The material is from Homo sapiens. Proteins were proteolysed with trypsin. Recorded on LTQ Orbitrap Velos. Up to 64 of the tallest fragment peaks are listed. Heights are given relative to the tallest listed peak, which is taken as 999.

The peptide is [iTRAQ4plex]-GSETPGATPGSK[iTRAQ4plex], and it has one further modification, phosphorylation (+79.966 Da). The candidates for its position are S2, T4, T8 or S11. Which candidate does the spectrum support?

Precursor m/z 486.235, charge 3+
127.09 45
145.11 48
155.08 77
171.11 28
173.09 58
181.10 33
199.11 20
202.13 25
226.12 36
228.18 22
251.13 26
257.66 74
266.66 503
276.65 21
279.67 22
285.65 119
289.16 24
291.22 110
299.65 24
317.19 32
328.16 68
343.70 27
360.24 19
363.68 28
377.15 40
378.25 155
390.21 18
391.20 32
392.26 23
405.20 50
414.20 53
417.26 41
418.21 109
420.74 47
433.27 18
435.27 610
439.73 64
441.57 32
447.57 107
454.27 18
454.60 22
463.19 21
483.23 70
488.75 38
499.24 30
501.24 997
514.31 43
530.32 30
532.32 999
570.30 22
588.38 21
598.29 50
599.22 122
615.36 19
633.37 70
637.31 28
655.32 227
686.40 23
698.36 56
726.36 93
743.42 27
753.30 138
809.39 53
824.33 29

Checked against b2 at 289.16 and b3 at 418.21: T4 fits, no fit for S2. Compatible with b4 at 599.22, y5 at 633.37 and b6 at 753.30: T4. Not compatible: T8. The ions y4^2+ at 266.66, y3 at 435.27 and y4 at 532.32 fit T4 and not S11. The modification lies on T4, hence [iTRAQ4plex]-GSET[Phospho]PGATPGSK[iTRAQ4plex].

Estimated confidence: very high, 99%
Marked peaks:
127.09 → internal PG-28
145.11 → intact tag
155.08 → internal PG
171.11 → internal TP-28
173.09 → internal AT
181.10 → internal TP-18
199.11 → internal TP
202.13 → b1
226.12 → internal PGA
257.66 → y4-18^2+
266.66 → y4^2+
289.16 → b2
291.22 → y1
317.19 → y5^2+
343.70 → y6-18^2+
360.24 → y2-18
378.25 → y2
390.21 → a3
417.26 → y3-18
418.21 → b3
420.74 → y8-18^2+
435.27 → y3
501.24 → b4-98
514.31 → y4-18
532.32 → y4
598.29 → b5-98
599.22 → b4
615.36 → y5-18
633.37 → y5
655.32 → b6-98
686.40 → y6-18
726.36 → b7-98
743.42 → y7-18
753.30 → b6
824.33 → b7